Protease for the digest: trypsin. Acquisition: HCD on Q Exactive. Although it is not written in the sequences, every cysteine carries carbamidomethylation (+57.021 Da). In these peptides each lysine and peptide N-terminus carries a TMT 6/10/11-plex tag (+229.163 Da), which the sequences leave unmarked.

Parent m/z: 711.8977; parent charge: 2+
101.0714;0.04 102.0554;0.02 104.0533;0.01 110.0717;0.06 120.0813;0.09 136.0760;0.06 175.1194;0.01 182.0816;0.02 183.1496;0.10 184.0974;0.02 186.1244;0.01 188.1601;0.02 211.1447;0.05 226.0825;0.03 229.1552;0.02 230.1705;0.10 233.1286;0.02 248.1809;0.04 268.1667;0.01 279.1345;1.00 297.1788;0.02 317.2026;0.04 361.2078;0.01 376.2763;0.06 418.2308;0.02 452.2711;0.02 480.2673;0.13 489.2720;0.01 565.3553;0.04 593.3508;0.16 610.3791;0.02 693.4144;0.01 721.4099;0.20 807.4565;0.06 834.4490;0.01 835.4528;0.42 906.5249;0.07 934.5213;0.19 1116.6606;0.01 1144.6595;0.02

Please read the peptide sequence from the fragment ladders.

Precursor m/z 711.8977 at 2+ works out to 1421.781 Da neutral mass.

y-ion ladder, read starting at the C-terminus, from H2O plus a proton (19.018):
y1 182.0816: +163.0638 = Y
y2 279.1345: +97.0529 = P
y4 489.2720: +210.1375 = tentatively L/I + P, order unknown
What remains between the final y ion and the whole peptide (MH+)? 933.52 = a gap (residues unknown)

Start at 1.007 (a proton) and follow the b series from the N-terminus:
b1 317.2026: +316.1953 = S with the terminal +229.16
b2 480.2673: +163.0647 = Y
b3 593.3508: +113.0835 = L/I
b4 721.4099: +128.0591 = Q
b5 835.4528: +114.0429 = N
b6 934.5213: +99.0685 = V
b8 1144.6595: +210.1382 = tentatively L/I + P, order unknown
Remainder from the last b ion to MH+ minus water: 260.12 = tentatively L/I + M(+15.99), or P + Y, order unknown

Partial sequence: SYLQNV(210.1382 Da)PY. Each L may be isoleucine.

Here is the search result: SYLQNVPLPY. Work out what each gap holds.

210.1382 Da is PL, whose residues add up to 210.137.
Whole peptide: calculated 1421.776 Da, measured 1421.781.

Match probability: 0.99
Labelled peaks: y2 at 279.1345; b5 at 835.4528; b4 at 721.4099; b6 at 934.5213; b3 at 593.3508; b2 at 480.2673; whole tag at 230.1705; internal PL-CO at 183.1496; a6 at 906.5249; a5 at 807.4565; imm. Y at 136.0760; internal PL at 211.1447; imm. Q at 101.0714; b1 at 317.2026; a3 at 565.3553; b8 at 1144.6595; a2 at 452.2711; y1 at 182.0816; y4 at 489.2720; a4 at 693.4144; a8 at 1116.6606